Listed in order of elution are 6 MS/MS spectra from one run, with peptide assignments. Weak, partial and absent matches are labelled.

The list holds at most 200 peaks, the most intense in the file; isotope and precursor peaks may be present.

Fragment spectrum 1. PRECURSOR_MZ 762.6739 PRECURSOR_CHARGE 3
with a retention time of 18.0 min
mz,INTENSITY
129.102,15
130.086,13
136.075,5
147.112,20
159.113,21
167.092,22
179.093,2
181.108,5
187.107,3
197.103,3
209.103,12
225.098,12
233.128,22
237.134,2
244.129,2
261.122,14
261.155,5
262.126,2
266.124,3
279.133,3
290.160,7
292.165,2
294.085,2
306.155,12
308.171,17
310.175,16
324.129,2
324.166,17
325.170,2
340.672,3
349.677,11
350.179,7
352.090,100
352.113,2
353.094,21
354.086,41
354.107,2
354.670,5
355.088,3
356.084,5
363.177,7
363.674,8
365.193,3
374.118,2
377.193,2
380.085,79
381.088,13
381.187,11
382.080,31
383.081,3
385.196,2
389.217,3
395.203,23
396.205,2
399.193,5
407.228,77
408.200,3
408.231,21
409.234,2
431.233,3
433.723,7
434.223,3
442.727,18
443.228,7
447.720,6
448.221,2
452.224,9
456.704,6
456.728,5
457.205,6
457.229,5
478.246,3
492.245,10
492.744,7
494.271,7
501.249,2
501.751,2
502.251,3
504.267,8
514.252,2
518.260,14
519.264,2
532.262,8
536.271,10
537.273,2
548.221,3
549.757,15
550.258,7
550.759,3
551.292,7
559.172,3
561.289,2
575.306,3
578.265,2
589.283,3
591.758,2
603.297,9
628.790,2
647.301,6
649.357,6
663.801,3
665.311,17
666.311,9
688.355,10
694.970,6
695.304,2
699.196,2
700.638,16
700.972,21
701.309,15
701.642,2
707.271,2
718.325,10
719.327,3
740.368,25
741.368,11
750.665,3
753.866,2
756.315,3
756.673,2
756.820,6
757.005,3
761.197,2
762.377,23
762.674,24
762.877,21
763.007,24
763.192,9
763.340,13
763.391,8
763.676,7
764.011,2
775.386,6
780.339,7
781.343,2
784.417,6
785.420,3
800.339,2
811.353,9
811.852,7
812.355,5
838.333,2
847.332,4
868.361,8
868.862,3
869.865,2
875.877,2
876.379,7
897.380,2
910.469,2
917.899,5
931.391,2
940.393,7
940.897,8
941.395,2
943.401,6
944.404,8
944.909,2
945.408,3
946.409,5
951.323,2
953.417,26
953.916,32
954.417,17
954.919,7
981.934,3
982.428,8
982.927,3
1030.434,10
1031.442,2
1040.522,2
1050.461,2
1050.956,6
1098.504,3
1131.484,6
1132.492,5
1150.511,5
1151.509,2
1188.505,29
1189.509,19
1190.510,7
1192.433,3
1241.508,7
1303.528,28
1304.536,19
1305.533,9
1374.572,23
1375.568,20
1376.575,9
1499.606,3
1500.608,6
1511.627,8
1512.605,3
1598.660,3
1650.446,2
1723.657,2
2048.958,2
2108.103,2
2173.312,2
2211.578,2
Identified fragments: 147.112 y1 | 310.175 y2 | 407.228 y3 | 536.271 y4 | 665.311 y5 | 780.339 y6 | 943.401 y7 | 1030.434 y8 | 1131.484 y9 | 1188.505 y10 | 1303.528 y11 | 1374.572 y12 | 1511.627 y13 | 756.315 y13(2+) | 1598.660 y14 | 868.361 y15(2+) | 917.899 y16(2+) | 953.417 y17(2+) | 1050.461 y18(2+) | 700.638 y18(3+) | 187.107 b2 | 381.187 b3 | 452.224 b4 | 551.292 b5 | 688.355 b6 | 775.386 b7 | 456.728 b8(2+) | 492.245 b9(2+) | 1098.504 b10 | 549.757 b10(2+) | 578.265 b11(2+) | 628.790 b12(2+) | 811.353 b15(2+) | 875.877 b16(2+) | 940.393 b17(2+) | 129.102 y1-18 | 130.086 y1-17 | 292.165 y2-18 | 389.217 y3-18 | 518.260 y4-18 | 647.301 y5-18 | 944.404 y17-18(2+) | 363.177 b3-18 | 447.720 b8-18(2+) | 931.391 b17-18(2+) | 159.113 a2 | 756.673 precursor-18(3+) | 762.674 precursor(3+) | 181.108 internal HA-28 | 197.103 internal HS-28 | 209.103 internal HA | 225.098 internal HS | 233.128 internal PY-28 | 237.134 internal VH | 261.122 internal PY | 266.124 internal H(cam)A | 306.155 internal VHS-18 | 308.171 internal AVH | 324.129 internal HAD | 324.166 internal VHS | 365.193 internal VH(cam)A | 374.118 internal DEE | 395.203 internal AVHS | 502.251 internal H(cam)AVH | 136.075 imm(Y) | 262.126 internal PY+i | 325.170 internal VHS+i | 396.205 internal AVHS+i | 408.231 y3+i | 409.234 y3+2i | 448.221 b8-18(2+)+i | 457.229 b8(2+)+i | 492.744 b9(2+)+i | 519.264 y4-18+i | 537.273 y4+i | 550.258 b10(2+)+i | 550.759 b10(2+)+2i | 666.311 y5+i | 700.972 y18(3+)+i | 701.309 y18(3+)+2i | 701.642 y18(3+)+3i | 757.005 precursor-18(3+)+i | 763.007 precursor(3+)+i | 763.340 precursor(3+)+2i | 763.676 precursor(3+)+3i | 781.343 y6+i | 811.852 b15(2+)+i | 812.355 b15(2+)+2i | 868.862 y15(2+)+i | 940.897 b17(2+)+i | 941.395 b17(2+)+2i | 944.909 y17-18(2+)+i | 945.408 y17-18(2+)+2i | 953.916 y17(2+)+i | 954.417 y17(2+)+2i | 954.919 y17(2+)+3i | 1031.442 y8+i | 1132.492 y9+i | 1189.509 y10+i | 1190.510 y10+2i | 1304.536 y11+i | 1305.533 y11+2i | 1375.568 y12+i | 1376.575 y12+2i
Possible identities:
* SVH(cam)AVHSHADGTSYDEEPYK (85%)
* anything else (15%)
Species: Saccharomyces cerevisiae
Stretches of unproven order: S1-V2

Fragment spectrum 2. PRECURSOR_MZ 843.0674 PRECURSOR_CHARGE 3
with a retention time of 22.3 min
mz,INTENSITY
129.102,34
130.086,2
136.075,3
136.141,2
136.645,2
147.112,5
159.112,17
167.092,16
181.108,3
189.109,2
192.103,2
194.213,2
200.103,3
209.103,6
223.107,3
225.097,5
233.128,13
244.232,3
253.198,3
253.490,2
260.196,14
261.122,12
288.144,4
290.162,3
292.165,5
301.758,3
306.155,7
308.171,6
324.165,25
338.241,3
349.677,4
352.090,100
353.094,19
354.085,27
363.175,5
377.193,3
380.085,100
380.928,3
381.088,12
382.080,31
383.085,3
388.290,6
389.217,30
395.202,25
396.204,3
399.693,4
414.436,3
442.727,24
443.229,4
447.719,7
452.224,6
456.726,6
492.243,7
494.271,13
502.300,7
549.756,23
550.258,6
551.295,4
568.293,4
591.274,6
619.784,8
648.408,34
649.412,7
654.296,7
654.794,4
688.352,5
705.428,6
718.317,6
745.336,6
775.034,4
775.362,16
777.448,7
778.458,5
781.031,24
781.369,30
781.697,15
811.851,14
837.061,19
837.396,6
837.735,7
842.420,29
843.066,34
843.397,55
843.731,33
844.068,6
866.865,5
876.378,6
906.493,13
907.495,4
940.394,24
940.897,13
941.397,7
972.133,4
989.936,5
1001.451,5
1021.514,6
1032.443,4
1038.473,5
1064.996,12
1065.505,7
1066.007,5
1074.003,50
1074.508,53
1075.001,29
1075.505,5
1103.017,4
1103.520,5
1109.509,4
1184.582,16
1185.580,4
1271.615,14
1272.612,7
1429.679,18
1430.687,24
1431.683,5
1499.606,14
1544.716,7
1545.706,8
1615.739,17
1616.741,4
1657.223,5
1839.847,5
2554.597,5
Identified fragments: 147.112 y1 | 260.196 y2 | 388.290 y3 | 648.408 y5 | 777.448 y6 | 906.493 y7 | 1021.514 y8 | 1184.582 y9 | 1271.615 y10 | 1429.679 y12 | 1544.716 y13 | 1615.739 y14 | 1839.847 y16 | 781.031 y20(3+) | 324.165 b3 | 395.202 b4 | 494.271 b5 | 688.352 b6 | 456.726 b8(2+) | 492.243 b9(2+) | 549.756 b10(2+) | 940.394 b17(2+) | 129.102 y1-18 | 130.086 y1-17 | 306.155 b3-18 | 377.193 b4-18 | 447.719 b8-18(2+) | 619.784 b12-18(2+) | 866.865 b16-18(2+) | 159.112 a2 | 837.061 precursor-18(3+) | 843.066 precursor(3+) | 308.171 internal VHA | 389.217 internal PYK | 452.224 internal AVH(cam)S | 502.300 internal PYKI | 136.075 imm(Y) | 396.204 b4+i | 550.258 b10(2+)+i | 649.412 y5+i | 778.458 y6+i | 781.369 y20(3+)+i | 781.697 y20(3+)+2i | 837.396 precursor-18(3+)+i | 837.735 precursor-18(3+)+2i | 843.397 precursor(3+)+i | 843.731 precursor(3+)+2i | 844.068 precursor(3+)+3i | 907.495 y7+i | 940.897 b17(2+)+i | 941.397 b17(2+)+2i | 1185.580 y9+i | 1272.612 y10+i | 1430.687 y12+i | 1431.683 y12+2i | 1616.741 y14+i
Possible identities:
* SVHAVH(cam)SHADGTSYDEEPYKIK (60%)
* SVH(cam)AVHSHADGTSYDEEPYKIK (10%)
* anything else (30%)

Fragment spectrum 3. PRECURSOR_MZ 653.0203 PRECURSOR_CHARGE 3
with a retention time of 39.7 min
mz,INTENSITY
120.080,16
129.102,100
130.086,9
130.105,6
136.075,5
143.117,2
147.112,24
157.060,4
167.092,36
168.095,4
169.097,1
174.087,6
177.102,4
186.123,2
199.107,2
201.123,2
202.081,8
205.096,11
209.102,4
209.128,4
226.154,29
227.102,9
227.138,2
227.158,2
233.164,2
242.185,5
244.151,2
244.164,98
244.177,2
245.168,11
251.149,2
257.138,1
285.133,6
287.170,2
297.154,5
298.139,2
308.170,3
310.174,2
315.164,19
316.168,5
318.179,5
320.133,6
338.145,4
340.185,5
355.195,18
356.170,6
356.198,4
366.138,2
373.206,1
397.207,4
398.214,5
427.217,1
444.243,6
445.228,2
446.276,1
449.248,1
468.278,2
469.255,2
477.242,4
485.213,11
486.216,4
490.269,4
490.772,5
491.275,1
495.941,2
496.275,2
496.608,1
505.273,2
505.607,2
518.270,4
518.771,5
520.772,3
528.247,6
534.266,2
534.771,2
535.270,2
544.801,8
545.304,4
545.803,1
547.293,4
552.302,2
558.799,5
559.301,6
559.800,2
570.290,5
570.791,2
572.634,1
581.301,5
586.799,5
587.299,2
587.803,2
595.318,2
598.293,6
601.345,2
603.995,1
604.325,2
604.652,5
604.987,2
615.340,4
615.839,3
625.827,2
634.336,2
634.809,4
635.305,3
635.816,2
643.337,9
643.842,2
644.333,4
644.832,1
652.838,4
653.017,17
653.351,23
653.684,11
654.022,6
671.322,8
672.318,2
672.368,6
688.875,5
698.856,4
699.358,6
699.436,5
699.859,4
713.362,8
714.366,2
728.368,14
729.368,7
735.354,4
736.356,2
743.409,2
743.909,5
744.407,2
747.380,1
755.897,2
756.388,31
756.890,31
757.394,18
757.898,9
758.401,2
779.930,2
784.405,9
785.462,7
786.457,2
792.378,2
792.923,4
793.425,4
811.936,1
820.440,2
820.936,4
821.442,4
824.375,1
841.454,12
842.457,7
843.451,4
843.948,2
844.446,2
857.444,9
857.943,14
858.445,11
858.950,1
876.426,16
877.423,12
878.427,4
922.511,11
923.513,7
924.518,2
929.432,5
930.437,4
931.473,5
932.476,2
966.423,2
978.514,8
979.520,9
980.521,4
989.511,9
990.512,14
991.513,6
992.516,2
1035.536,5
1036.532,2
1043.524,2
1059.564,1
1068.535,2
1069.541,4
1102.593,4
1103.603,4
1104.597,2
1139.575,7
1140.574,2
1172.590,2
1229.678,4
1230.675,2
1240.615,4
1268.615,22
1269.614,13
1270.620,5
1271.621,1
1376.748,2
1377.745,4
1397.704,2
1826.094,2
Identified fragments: 147.112 y1 | 244.164 y2 | 373.206 y3 | 444.243 y4 | 581.301 y5 | 728.368 y6 | 841.454 y7 | 1035.536 y8 | 518.270 y8(2+) | 1172.590 y9 | 586.799 y9(2+) | 643.337 y10(2+) | 756.388 y12(2+) | 820.440 y13(2+) | 547.293 y13(3+) | 603.995 y15(3+) | 205.096 b2 | 318.179 b3 | 446.276 b4 | 672.368 b6 | 922.511 b8 | 558.799 b9(2+) | 1229.678 b10 | 615.340 b10(2+) | 1376.748 b11 | 688.875 b11(2+) | 792.923 b13(2+) | 857.444 b14(2+) | 129.102 y1-18 | 130.086 y1-17 | 226.154 y2-18 | 227.138 y2-17 | 355.195 y3-18 | 427.217 y4-17 | 634.336 y10-18(2+) | 698.856 y11-18(2+) | 747.380 y12-18(2+) | 784.405 b13-17(2+) | 177.102 a2 | 653.017 precursor(3+) | 298.139 internal AEP | 320.133 internal HAE-18 | 338.145 internal HAE | 340.185 internal PEI | 356.170 internal FHA | 398.214 internal IFH | 445.228 internal IHH(cam) | 468.278 internal IKPE | 469.255 internal IFHA | 477.242 internal PEIH | 485.213 internal FHAE | 671.322 internal PEIHH(cam) | 120.080 imm(F) | 130.105 y1-18+i | 227.158 y2-18+i | 245.168 y2+i | 356.198 y3-18+i | 486.216 internal FHAE+i | 559.301 b9(2+)+i | 559.800 b9(2+)+2i | 587.299 y9(2+)+i | 587.803 y9(2+)+2i | 604.325 y15(3+)+i | 615.839 b10(2+)+i | 643.842 y10(2+)+i | 653.351 precursor(3+)+i | 653.684 precursor(3+)+2i | 654.022 precursor(3+)+3i | 699.358 y11-18(2+)+i | 699.859 y11-18(2+)+2i | 729.368 y6+i | 756.890 y12(2+)+i | 757.394 y12(2+)+2i | 757.898 y12(2+)+3i | 793.425 b13(2+)+i | 820.936 y13(2+)+i | 821.442 y13(2+)+2i | 842.457 y7+i | 857.943 b14(2+)+i | 858.445 b14(2+)+2i | 858.950 b14(2+)+3i | 923.513 b8+i | 924.518 b8+2i | 1036.532 y8+i | 1230.675 b10+i
Possible identities:
* FGIKPEIHH(cam)IFHAEPK (60%)
* FGIKPEIH(cam)HIFHAEPK (15%)
* anything else (25%)

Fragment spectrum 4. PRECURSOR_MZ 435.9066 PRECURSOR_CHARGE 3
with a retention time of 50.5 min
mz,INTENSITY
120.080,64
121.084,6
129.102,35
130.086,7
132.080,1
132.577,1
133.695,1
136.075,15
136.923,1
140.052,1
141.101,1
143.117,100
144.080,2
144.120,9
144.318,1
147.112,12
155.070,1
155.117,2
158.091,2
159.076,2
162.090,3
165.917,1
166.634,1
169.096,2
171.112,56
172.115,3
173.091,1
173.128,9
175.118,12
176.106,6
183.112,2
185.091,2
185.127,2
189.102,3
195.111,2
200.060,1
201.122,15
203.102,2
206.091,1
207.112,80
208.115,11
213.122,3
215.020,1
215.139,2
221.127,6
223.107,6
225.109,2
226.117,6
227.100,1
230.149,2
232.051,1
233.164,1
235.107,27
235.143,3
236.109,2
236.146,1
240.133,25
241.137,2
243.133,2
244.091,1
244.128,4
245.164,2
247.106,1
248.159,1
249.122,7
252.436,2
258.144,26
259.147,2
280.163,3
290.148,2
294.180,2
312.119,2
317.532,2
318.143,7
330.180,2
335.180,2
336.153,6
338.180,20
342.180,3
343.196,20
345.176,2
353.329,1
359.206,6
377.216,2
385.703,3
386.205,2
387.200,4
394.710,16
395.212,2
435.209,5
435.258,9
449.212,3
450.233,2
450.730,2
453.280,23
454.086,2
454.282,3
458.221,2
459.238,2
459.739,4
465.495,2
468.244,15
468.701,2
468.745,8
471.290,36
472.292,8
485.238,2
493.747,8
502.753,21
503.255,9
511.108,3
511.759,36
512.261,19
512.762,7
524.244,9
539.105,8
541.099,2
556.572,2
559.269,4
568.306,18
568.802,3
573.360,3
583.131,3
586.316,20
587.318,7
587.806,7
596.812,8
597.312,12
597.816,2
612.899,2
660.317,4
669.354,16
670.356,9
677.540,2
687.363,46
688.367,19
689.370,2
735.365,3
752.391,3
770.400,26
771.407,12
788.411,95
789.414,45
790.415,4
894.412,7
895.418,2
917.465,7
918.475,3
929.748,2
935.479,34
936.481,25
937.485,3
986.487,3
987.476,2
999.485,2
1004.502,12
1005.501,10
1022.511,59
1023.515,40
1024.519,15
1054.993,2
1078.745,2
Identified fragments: 147.112 y1 | 343.196 y3 | 471.290 y4 | 586.316 y5 | 687.363 y6 | 788.411 y7 | 394.710 y7(2+) | 935.479 y8 | 468.244 y8(2+) | 1022.511 y9 | 511.759 y9(2+) | 568.306 y10(2+) | 596.812 y11(2+) | 171.112 b2 | 129.102 y1-18 | 130.086 y1-17 | 453.280 y4-18 | 669.354 y6-18 | 335.180 y6-18(2+) | 770.400 y7-18 | 385.703 y7-18(2+) | 917.465 y8-18 | 459.238 y8-18(2+) | 1004.502 y9-18 | 502.753 y9-18(2+) | 587.806 y11-18(2+) | 143.117 a2 | 173.128 internal LS-28 | 183.112 internal LS-18 | 185.091 internal TT-18 | 201.122 internal LS | 203.102 internal TT | 207.112 internal SF-28 | 221.127 internal FT-28 | 226.117 internal KD(-h2o) | 235.107 internal SF | 240.133 internal GLS-18 | 244.128 internal DK | 249.122 internal FT | 258.144 internal GLS | 318.143 internal SFT-18 | 336.153 internal SFT | 345.176 internal TDK | 120.080 imm(F) | 121.084 imm(F)+i | 144.120 a2+i | 172.115 b2+i | 208.115 internal SF-28+i | 236.109 internal SF+i | 241.137 internal GLS-18+i | 259.147 internal GLS+i | 386.205 y7-18(2+)+i | 395.212 y7(2+)+i | 454.282 y4-18+i | 468.745 y8(2+)+i | 472.292 y4+i | 503.255 y9-18(2+)+i | 512.261 y9(2+)+i | 512.762 y9(2+)+2i | 568.802 y10(2+)+i | 587.318 y5+i | 597.312 y11(2+)+i | 597.816 y11(2+)+2i | 670.356 y6-18+i | 688.367 y6+i | 689.370 y6+2i | 771.407 y7-18+i | 789.414 y7+i | 790.415 y7+2i | 918.475 y8-18+i | 936.481 y8+i | 937.485 y8+2i | 1005.501 y9-18+i | 1023.515 y9+i | 1024.519 y9+2i
Possible identities:
* IGLSFTTDKD(-h2o)VK (85%)
* anything else (15%)
Species: Saccharomyces cerevisiae
Stretches of unproven order: D10-V11

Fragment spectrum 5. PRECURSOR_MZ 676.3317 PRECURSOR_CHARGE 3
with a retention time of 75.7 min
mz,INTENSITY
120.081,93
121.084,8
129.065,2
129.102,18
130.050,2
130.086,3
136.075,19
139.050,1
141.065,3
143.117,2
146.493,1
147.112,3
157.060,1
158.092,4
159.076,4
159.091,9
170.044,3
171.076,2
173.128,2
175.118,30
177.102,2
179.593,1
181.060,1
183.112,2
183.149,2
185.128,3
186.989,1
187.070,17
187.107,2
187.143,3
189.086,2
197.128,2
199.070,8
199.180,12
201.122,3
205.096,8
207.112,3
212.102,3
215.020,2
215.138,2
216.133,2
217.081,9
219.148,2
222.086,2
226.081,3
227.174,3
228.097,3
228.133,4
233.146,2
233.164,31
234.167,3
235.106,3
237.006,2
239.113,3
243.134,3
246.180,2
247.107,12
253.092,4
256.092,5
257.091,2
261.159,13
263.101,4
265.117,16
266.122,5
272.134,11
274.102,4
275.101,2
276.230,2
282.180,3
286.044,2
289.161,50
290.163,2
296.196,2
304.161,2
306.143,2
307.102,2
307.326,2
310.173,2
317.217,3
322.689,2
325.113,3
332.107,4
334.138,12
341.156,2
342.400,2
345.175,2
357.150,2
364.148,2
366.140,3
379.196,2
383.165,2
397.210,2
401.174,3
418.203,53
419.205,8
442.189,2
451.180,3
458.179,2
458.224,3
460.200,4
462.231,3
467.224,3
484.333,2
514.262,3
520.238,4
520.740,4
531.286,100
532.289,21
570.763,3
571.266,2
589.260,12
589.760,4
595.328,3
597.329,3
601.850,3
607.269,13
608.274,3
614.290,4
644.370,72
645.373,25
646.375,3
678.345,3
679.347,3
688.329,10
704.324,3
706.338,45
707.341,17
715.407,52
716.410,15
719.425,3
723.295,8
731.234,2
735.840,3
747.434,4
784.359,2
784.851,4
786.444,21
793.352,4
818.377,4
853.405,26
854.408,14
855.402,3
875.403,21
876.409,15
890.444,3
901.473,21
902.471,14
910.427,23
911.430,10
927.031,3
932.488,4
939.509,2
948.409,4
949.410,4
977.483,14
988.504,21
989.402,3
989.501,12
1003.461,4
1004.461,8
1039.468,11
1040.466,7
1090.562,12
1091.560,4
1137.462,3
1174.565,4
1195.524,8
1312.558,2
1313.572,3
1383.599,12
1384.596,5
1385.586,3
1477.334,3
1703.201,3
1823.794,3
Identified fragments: 175.118 y1 | 289.161 y2 | 418.203 y3 | 531.286 y4 | 644.370 y5 | 322.689 y5(2+) | 715.407 y6 | 786.444 y7 | 901.473 y8 | 988.504 y9 | 1174.565 y11 | 216.133 b2 | 345.175 b3 | 460.200 b4 | 607.269 b5 | 706.338 b6 | 853.405 b7 | 910.427 b8 | 1039.468 b9 | 520.238 b9(2+) | 1312.558 b12 | 1383.599 b13 | 158.092 y1-17 | 272.134 y2-17 | 401.174 y3-17 | 514.262 y4-17 | 442.189 b4-18 | 589.260 b5-18 | 688.329 b6-18 | 678.345 a6 | 159.076 internal GE-28 | 177.102 internal FG-28 | 185.128 internal AL | 187.070 internal GE | 189.086 internal SE-28 | 199.070 internal SE-18 | 199.180 internal LL-28 | 205.096 internal FG | 215.138 internal LE-28 | 217.081 internal SE | 227.174 internal LL | 235.106 internal DF-28 | 243.134 internal LE | 256.092 internal GES-18 | 263.101 internal DF | 274.102 internal GES | 332.107 internal SED | 334.138 internal FGE | 120.081 imm(F) | 121.084 imm(F)+i | 290.163 y2+i | 419.205 y3+i | 520.740 b9(2+)+i | 532.289 y4+i | 608.274 b5+i | 645.373 y5+i | 646.375 y5+2i | 679.347 a6+i | 707.341 b6+i | 716.410 y6+i | 854.408 b7+i | 902.471 y8+i | 911.430 b8+i | 989.501 y9+i | 1040.466 b9+i | 1313.572 b12+i | 1384.596 b13+i
Possible identities:
* KSEDFVFGESS(fo)AALLENR (85%)
* anything else (15%)
Species: Saccharomyces cerevisiae
Stretches of unproven order: K1-S2

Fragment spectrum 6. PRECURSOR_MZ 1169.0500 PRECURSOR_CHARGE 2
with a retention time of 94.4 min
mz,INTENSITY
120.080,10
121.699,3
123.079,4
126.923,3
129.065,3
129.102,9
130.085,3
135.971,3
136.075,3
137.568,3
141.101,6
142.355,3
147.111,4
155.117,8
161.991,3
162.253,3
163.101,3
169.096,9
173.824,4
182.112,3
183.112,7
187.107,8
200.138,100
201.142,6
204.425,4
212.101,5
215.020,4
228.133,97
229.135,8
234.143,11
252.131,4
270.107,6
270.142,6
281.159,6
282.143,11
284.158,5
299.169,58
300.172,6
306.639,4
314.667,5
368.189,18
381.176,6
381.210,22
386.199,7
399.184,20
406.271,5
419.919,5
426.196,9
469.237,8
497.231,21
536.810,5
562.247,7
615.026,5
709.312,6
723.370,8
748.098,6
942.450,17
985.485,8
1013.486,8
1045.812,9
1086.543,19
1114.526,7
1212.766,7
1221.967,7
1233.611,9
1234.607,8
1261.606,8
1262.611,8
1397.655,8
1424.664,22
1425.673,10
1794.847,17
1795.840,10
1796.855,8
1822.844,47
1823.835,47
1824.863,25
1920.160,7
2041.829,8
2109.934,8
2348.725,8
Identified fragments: 147.111 y1 | 234.143 y2 | 381.210 y3 | 942.450 y8 | 1013.486 y9 | 1114.526 y10 | 1261.606 y11 | 1424.664 y12 | 1822.844 y16 | 2109.934 y19 | 228.133 b2 | 299.169 b3 | 386.199 b4 | 129.102 y1-18 | 130.085 y1-17 | 281.159 b3-18 | 282.143 b3-17 | 368.189 b4-18 | 497.231 b5-18 | 200.138 a2 | 141.101 internal PA-28 | 169.096 internal PA | 252.131 internal PAT-18 | 270.142 internal PAT | 399.184 internal EPAT | 562.247 internal PATEY | 709.312 internal PATEYF | 120.080 imm(F) | 136.075 imm(Y) | 201.142 a2+i | 229.135 b2+i | 300.172 b3+i | 1262.611 y11+i | 1425.673 y12+i | 1823.835 y16+i
Possible identities:
* NIASEPATEYFTAFES(fo)GIFSK (85%)
* anything else (15%)
Species: Saccharomyces cerevisiae
Stretches of unproven order: N1-I2, P6-E9, F14-I18

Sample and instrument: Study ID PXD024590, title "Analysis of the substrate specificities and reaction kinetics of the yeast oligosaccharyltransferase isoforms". The sample was prepared from Saccharomyces cerevisiae. Immunopurified OST complexes (Ost4-1D4 tag) digested by FASP with trypsin; for site occupancy, peptides deglycosylated with EndoH; C18 ZipTip desalting; nanoLC C18 on Q Exactive, HCD data-dependent MS/MS (400–2000 m/z for occupancy, 800–2000 m/z for glycoprofiling). Experimental condition: strain: BY4742 derivative; material: purified oligosaccharyltransferase complex; genotype: OST3 complex only (ost6 deletion, OST3 overexpression, OST4-1D4 tag); extract: tryptic peptides, EndoH deglycosylated. Protein digestion was performed with trypsin. MS2 spectra: HCD, acquired on Q Exactive.